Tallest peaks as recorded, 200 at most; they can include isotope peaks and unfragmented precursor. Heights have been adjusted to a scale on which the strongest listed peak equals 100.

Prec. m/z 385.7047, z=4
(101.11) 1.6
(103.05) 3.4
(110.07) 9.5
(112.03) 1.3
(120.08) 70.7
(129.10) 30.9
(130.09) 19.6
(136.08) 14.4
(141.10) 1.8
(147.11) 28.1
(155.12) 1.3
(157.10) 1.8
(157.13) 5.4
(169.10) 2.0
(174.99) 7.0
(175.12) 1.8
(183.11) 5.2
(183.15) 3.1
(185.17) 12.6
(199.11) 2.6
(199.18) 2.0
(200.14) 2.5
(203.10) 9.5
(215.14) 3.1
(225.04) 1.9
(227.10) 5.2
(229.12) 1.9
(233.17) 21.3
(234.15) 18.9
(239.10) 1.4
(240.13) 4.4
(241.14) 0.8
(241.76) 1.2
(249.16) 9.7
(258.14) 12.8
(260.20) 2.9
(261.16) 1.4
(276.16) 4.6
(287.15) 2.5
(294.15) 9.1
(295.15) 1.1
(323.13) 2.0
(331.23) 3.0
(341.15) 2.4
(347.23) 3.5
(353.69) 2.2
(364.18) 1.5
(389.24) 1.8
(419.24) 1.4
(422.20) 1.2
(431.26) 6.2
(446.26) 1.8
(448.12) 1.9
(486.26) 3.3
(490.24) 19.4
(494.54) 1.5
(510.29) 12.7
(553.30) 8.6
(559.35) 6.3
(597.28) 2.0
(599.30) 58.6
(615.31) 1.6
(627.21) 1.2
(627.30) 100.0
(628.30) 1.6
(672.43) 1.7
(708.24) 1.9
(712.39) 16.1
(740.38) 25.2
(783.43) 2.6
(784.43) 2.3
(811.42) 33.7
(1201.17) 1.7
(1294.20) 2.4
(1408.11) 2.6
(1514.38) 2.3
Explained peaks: 147.11 = y1 +K | 276.16 = y2 +E | 389.24 = y3 +L | 490.24 = b4 | 627.30 = b5 +H | 740.38 = b6 +L | 811.42 = b7 +A | 129.10 = y1-H2O | 130.09 = y1-NH3 | 258.14 = y2-H2O | 486.26 = y4-NH3 | 287.15 = b2-NH3 | 599.30 = a5 | 712.39 = a6 | 783.43 = a7 | 141.10 = internal-AP-CO | 169.10 = internal-AP | 199.11 = internal-PE-CO | 227.10 = internal-PE | 341.15 = internal-PEN | 419.24 = internal-HLAP | 101.11 = Imm-K | 110.07 = Imm-H | 120.08 = Imm-F | 628.30 = b5 13C | 784.43 = a7 13C
Best candidate: FRADHLAPENLEK - 99%
Chemical formula: C68H106N20O21 | Precursor error: +3.6 ppm | Bond coverage: 7 of 12 | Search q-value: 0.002 | Protein match: Glycine--tRNA ligase (glyS, S5ZYR0) | Observed mass: 1538.790 Da

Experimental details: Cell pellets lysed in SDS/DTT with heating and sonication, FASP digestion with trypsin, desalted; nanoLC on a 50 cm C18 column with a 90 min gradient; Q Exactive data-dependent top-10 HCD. Sample conditions: organism: Treponema pedis; material: cell pellet. Proteins were proteolysed with trypsin. Analysis was carried out on Q Exactive.